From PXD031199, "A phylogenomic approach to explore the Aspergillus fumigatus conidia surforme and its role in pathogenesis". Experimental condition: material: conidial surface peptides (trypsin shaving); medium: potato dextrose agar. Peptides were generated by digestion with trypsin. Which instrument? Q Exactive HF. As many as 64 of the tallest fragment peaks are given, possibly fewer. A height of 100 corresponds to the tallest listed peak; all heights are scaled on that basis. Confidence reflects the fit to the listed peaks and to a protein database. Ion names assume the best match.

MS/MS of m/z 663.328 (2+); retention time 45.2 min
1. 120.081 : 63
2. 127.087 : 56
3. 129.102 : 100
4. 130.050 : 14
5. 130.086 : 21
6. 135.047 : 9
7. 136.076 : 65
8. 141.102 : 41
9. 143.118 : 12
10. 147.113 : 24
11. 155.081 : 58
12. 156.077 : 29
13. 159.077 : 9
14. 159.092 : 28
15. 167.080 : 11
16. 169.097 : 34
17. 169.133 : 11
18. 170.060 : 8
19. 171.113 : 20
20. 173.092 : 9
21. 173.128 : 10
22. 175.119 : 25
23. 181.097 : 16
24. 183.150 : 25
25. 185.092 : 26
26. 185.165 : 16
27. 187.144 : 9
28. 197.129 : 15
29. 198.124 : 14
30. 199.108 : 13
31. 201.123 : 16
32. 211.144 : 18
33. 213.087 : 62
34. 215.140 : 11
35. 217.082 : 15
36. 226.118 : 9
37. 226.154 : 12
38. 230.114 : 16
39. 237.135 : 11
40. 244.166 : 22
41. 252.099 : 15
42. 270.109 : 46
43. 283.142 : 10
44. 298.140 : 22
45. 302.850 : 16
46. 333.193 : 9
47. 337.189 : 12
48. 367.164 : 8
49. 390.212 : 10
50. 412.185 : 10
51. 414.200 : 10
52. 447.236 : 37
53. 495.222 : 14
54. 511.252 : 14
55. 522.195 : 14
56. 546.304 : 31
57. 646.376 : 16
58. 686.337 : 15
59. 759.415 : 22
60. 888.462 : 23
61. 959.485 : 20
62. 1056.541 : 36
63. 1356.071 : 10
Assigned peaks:
147.113: y1
333.193: y2
390.212: y3
447.236: y4
546.304: y5
759.415: y7
888.462: y8
1056.541: y10
155.081: b2
270.109: b3
367.164: b4
129.102: y1-H2O
130.086: y1-NH3
252.099: b3-H2O
127.087: a2
298.140: int. PAE
412.185: int. PAEN
414.200: int. AENV
511.252: int. PAENV
159.092: imm(W)
Proposed peptides:
  GPDPAENVVGGWK [0.99]
Mods: none; Formula: C59H88N16O19; Calculated monoisotopic mass: 1324.6412 Da; Bonds covered: 10 of 12; Termini: one end was not made by the enzyme